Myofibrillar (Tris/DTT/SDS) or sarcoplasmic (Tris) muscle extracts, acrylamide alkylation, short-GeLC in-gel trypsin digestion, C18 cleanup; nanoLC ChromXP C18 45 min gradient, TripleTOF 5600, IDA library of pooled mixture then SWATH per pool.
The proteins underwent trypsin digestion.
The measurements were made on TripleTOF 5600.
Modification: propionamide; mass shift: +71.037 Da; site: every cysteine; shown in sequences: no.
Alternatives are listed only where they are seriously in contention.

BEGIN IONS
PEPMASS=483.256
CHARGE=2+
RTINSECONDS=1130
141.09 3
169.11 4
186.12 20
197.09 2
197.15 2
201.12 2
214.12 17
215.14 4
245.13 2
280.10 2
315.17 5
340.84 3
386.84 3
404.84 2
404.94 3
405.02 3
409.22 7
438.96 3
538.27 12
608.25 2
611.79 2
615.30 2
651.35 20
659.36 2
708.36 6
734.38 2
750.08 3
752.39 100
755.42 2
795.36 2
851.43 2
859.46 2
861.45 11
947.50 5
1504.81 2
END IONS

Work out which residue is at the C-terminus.
It is arginine (R).

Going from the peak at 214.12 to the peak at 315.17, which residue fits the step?
Difference 101.05, in line with threonine (T) (residue mass 101.05).

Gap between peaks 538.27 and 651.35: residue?
The gap is 113.08, which matches leucine or isoleucine (L/I), residue mass 113.08.

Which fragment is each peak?
409.22 [y3], 538.27 [y4], 651.35 [y5], 752.39 [y6], 214.12 [b2], 315.17 [b3], 734.38 [y6-H2O], 186.12 [a2], 201.12 [VT internal], 215.14 [TL internal]

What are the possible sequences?
NVTLEFSR - very strong

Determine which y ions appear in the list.
y3, y4, y5 and y6.

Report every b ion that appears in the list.
b2 and b3.

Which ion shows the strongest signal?
m/z 752.39 represents y6, namely the last 6 residues (TLEFSR), charge 1+.